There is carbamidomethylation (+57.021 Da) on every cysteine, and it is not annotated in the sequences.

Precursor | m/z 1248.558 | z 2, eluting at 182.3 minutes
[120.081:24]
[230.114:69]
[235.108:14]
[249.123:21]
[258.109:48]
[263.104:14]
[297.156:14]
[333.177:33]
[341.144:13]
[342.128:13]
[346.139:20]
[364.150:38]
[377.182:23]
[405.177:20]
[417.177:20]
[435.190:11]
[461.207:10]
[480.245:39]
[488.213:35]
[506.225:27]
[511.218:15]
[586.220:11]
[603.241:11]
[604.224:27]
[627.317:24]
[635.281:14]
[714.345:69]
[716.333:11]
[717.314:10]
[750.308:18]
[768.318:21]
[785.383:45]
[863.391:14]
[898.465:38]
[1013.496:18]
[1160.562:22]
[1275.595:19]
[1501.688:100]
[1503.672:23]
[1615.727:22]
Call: AADFTFDLNPEDFDIASFFGEK
Assignment confidence: 0.99
Molecular formula: C116H158N24O38 | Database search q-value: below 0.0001 | Order not fixed by the main ion series: A1-D3, F6-D7, P10-E11, G20-K22
Peaks accounted for: 333.177 y3, 480.245 y4, 627.317 y5, 714.345 y6, 785.383 y7, 898.465 y8, 1013.496 y9, 1160.562 y10, 1275.595 y11, 1501.688 y13, 1615.727 y14, 258.109 b3, 405.177 b4, 506.225 b5, 768.318 b7, 488.213 b5-H2O, 635.281 b6-H2O, 750.308 b7-H2O, 863.391 b8-H2O, 230.114 a3, 377.182 a4, 235.108 SF internal, 249.123 FT internal, 263.104 DF internal, 341.144 NPE internal, 342.128 PED internal, 346.139 DFT-H2O internal, 364.150 DFT internal, 435.190 ADFT internal, 511.218 DFTF internal, 604.224 PEDFD internal, 717.314 PEDFDI internal, 120.081 imm. F

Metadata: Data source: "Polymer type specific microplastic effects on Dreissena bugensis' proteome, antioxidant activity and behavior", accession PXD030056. The specimen is from Dreissena rostriformis bugensis. Recorded for this sample: material: digestive gland. Proteolytic enzyme: trypsin. The mass spectrometer used for acquisition was Q Exactive HF-X.